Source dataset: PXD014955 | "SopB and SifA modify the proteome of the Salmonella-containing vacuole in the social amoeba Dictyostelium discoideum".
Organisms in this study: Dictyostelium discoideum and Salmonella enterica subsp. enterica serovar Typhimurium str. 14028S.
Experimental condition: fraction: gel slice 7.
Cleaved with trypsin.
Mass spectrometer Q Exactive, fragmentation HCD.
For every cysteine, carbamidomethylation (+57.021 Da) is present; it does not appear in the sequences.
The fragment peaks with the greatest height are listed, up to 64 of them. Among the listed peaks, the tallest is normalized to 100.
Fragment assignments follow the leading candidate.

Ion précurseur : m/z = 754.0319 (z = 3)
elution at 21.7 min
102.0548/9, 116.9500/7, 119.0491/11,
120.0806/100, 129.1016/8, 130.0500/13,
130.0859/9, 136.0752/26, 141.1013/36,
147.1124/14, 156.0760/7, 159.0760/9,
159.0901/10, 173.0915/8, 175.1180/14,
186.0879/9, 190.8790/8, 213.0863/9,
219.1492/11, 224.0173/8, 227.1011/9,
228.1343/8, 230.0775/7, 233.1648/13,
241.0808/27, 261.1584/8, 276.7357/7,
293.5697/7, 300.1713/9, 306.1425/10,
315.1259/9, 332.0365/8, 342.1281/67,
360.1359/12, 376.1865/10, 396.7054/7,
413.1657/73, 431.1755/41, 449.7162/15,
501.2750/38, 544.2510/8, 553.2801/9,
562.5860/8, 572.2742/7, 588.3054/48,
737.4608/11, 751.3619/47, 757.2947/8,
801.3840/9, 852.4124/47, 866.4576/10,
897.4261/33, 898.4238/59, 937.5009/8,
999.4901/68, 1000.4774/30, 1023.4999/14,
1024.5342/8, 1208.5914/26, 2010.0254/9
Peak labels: a1 (102.0548) | immonium F (120.0806) | b1 (130.0500) | immonium Y (136.0752) | int(TG) (159.0760) | int(TA) (173.0915) | y1 (175.1180) | int(NA) (186.0879) | int(QV) (228.1343) | int(IF-CO) (233.1648) | b2-H2O (241.0808) | int(IF) (261.1584) | b3-H2O (342.1281) | b3 (360.1359) | y6++ (376.1865) | b4-H2O (413.1657) | b4 (431.1755) | y4 (501.2750) | b5 (544.2510) | y5 (588.3054) | y6 (751.3619) | y7 (852.4124) | y8 (999.4901) | y10-H2O (1208.5914)
Possible sequences:
#1 [Acetyl]-SETAIFNATGQVFTYSPQTR, probability 90%
Chemical formula: C100H150N26O34
Share of listed intensity explained: 62%
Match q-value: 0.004
Precursor neutral mass: 2259.074 Da
Order taken from the database: E2-T3, F6-V12, P17-T19